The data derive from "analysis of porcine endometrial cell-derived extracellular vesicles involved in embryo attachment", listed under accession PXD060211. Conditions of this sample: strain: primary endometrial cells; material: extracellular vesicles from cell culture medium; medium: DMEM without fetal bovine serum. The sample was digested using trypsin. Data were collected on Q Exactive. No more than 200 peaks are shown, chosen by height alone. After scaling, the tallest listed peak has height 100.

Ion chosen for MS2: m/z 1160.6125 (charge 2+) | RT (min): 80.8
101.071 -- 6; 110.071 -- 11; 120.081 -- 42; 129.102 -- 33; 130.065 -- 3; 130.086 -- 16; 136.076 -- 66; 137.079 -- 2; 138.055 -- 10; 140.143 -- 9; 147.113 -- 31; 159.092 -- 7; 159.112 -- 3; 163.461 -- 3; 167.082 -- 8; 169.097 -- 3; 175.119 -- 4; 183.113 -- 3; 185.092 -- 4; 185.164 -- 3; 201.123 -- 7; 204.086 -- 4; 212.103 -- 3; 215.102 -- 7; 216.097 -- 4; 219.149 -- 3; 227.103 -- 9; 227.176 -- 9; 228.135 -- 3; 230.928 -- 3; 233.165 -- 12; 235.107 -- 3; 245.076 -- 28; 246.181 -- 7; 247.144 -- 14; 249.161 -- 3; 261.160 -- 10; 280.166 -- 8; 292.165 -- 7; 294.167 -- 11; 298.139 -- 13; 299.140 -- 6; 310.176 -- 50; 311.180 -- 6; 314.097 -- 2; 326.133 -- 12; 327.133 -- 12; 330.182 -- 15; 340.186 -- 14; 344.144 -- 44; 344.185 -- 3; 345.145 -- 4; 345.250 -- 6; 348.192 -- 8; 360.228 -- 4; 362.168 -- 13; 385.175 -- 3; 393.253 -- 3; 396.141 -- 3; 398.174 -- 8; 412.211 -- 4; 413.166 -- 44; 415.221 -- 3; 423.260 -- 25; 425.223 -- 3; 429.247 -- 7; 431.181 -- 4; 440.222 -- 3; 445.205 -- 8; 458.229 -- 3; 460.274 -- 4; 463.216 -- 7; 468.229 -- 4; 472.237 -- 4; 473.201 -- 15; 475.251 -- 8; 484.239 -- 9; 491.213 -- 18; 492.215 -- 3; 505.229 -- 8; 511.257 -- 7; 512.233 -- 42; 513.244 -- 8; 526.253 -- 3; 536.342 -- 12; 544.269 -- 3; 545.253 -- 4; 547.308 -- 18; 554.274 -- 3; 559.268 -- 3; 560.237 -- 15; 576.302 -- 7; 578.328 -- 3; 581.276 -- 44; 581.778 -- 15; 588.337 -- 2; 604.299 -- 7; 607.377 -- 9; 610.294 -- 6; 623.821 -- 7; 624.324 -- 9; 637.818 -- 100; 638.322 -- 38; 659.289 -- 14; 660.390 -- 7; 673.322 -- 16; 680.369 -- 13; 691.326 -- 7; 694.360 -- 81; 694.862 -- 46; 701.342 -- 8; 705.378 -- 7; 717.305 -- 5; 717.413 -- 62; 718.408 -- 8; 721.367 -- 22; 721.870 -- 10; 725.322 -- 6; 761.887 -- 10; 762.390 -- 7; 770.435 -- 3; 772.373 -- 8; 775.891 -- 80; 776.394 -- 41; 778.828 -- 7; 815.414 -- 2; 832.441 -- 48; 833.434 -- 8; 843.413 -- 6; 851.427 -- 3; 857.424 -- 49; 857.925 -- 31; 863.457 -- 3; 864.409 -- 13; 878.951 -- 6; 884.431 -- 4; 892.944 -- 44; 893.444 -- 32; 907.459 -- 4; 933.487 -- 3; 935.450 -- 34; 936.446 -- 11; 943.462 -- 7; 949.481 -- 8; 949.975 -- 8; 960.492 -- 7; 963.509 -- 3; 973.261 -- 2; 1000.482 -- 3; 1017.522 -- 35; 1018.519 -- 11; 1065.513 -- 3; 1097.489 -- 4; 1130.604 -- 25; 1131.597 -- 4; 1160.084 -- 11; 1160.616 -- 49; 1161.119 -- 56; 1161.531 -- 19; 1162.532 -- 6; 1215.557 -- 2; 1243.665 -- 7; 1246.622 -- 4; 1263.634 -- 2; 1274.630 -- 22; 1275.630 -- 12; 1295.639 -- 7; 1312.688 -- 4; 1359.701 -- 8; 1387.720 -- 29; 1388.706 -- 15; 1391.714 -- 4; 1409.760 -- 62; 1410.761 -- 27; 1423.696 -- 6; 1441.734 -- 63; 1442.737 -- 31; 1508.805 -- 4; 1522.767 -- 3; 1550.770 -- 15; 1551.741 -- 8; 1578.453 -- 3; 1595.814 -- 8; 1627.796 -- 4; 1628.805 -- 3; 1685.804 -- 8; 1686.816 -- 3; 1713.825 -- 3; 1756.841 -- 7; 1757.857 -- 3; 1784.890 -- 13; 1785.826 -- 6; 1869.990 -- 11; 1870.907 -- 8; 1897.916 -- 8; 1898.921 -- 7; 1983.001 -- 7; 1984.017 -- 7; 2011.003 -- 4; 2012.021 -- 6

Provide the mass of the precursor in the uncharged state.
That works out to 2319.210 Da: (m/z − 1.00728) × 2.

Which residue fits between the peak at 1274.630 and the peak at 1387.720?
For a gap of 113.090, the match is leucine or isoleucine (L/I), with residue mass 113.084.

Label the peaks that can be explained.
y1 = 147.113, y2 = 310.176, y3 = 423.260, y4 = 536.342, y5 = 607.377, b2 = 294.167, b6 = 864.409, b7 = 935.450, b9++ = 581.276, b10 = 1274.630, b10++ = 637.818, b11 = 1387.720, b11++ = 694.360, b12 = 1550.770, b12++ = 775.891, b13 = 1713.825, b13++ = 857.424, b14 = 1784.890, b14++ = 892.944, b15++ = 949.481, y1-H2O = 129.102, y1-NH3 = 130.086, y2-H2O = 292.165, b14-NH3++ = 884.431, a7 = 907.459, prec++ = 1160.616, internal AP = 169.097, internal PE = 227.103, internal LL = 227.176, internal YA = 235.107, internal APE = 298.139, internal YY-CO = 299.140, internal YY = 327.133, internal PEL = 340.186, internal YAI = 348.192, internal LYYA = 511.257, internal HPYF = 545.253, imm(H) = 110.071, imm(F) = 120.081, imm(Y) = 136.076, imm(Y) 13C = 137.079, y2 13C = 311.180, b9++ 13C = 581.778, b10++ 13C = 638.322, b11++ 13C = 694.862, b12++ 13C = 776.394, b13++ 13C = 857.925, b14++ 13C = 893.444, b7 13C = 936.446, b15++ 13C = 949.975, prec++ 13C = 1161.119, b10 13C = 1275.630

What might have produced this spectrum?
RHPYFYAPELLYYAIIYK
Estimated probability: 99%

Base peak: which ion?
The peak at m/z 637.818 is b10++: the first 10 residues (RHPYFYAPEL), charge 2+.

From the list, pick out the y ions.
y1, y2, y3, y4 and y5.